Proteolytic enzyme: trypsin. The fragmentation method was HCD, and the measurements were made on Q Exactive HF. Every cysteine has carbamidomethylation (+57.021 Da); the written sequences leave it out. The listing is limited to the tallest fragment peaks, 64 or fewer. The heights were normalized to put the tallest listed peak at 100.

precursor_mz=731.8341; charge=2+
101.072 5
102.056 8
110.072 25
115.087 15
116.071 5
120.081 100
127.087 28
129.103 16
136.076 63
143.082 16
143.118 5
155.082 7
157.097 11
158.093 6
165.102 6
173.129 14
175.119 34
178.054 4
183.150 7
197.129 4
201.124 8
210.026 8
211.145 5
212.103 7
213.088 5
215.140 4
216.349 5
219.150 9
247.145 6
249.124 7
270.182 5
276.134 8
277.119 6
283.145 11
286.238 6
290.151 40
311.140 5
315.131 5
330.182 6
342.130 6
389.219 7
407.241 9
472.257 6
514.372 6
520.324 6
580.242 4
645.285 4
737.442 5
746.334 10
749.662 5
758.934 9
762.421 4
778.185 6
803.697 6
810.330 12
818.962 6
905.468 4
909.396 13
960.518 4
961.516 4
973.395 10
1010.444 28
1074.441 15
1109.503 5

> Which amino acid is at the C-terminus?
Arginine [R].

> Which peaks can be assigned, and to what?
ion	m/z
y1+ +R	175.119
y4+ +EM(ox)E	580.242
y6+ +TE	810.330
y7+ +Y	973.395
y8+ +T	1074.441
b1+ +(carb)-V	143.082
b2+ +F	290.151
b3+ +V	389.219
y1-NH3+	158.093
y5-CH4SO+	645.285
y6-CH4SO+	746.334
y7-CH4SO+	909.396
y8-CH4SO+	1010.444
b4-H2O+	472.257
a1+	115.087
VT-CO internal	173.129
VT internal	201.124
FV-CO internal	219.150
FV internal	247.145
imm(E)	102.056
imm(F)	120.081
imm(Y)	136.076

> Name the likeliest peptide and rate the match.
(carb)-VFVTYTEEM(ox)ER [85%]

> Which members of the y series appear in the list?
y1, y4, y6, y7 and y8.

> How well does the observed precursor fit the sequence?
Error +6.2 ppm vs. calculated m/z 731.8296.

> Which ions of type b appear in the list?
b1, b2 and b3.